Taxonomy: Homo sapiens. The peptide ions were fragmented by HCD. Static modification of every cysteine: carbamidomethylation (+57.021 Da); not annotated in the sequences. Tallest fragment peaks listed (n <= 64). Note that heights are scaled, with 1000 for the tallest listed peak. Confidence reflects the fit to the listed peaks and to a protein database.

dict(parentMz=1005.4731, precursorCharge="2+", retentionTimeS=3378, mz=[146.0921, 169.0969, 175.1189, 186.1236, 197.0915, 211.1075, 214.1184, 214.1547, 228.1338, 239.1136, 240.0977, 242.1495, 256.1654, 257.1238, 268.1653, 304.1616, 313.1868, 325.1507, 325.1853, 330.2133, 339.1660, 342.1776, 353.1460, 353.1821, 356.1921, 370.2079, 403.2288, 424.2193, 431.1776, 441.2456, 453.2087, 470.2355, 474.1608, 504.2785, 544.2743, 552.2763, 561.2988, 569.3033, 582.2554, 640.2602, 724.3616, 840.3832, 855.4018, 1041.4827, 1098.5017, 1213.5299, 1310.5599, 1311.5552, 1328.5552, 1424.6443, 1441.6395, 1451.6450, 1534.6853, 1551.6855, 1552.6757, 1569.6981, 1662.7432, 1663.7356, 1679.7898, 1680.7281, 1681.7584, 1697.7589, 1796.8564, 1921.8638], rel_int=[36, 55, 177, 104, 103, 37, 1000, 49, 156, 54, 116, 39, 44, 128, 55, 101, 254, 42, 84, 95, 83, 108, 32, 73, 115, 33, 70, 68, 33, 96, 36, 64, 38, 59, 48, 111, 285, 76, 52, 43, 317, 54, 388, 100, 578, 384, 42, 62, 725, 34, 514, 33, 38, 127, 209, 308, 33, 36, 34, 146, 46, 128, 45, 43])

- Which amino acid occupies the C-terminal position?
  Arginine, i.e. R.

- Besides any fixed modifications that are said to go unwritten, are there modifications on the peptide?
  No modifications to list.

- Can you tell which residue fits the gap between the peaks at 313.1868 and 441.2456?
  Here the gap is 128.0588, a match for glutamine (Q) with its residue mass of 128.0586.

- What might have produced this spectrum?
  VNVQQIDDGWMYGTVER
Match probability: 99%

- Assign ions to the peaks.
    175.1189 y1
  186.1236 a2
  197.0915 b2-NH3
  214.1184 b2
  214.1547 internal QI-CO
  228.1338 internal VQ
  242.1495 internal QI
  257.1238 internal QQ
  304.1616 y2
  313.1868 b3
  342.1776 internal NVQ
  356.1921 internal VQQ
  370.2079 internal QQI
  403.2288 y3
  424.2193 b4-NH3
  441.2456 b4
  470.2355 internal NVQQ
  474.1608 internal DDGW
  504.2785 y4
  544.2743 y5-NH3
  552.2763 b5-NH3
  561.2988 y5
  569.3033 b5
  724.3616 y6
  840.3832 y14-H2O++
  855.4018 y7
  1041.4827 y8
  1098.5017 y9
  1213.5299 y10
  1328.5552 y11
  1441.6395 y12
  1551.6855 y13-H2O
  1552.6757 y13-NH3
  1569.6981 y13
  1680.7281 y14-NH3
  1697.7589 y14

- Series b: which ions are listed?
  b2, b3, b4 and b5.

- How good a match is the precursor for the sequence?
  Theoretical m/z = 1005.4729, thus error = +0.2 ppm.

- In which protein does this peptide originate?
  LIM and SH3 domain protein 1 (LASP1, Q14847), residues 230 to 246.

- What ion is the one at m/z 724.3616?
  Ion: y6. m/z: 724.3616. Corresponds to the last 6 residues (YGTVER), charge 1+.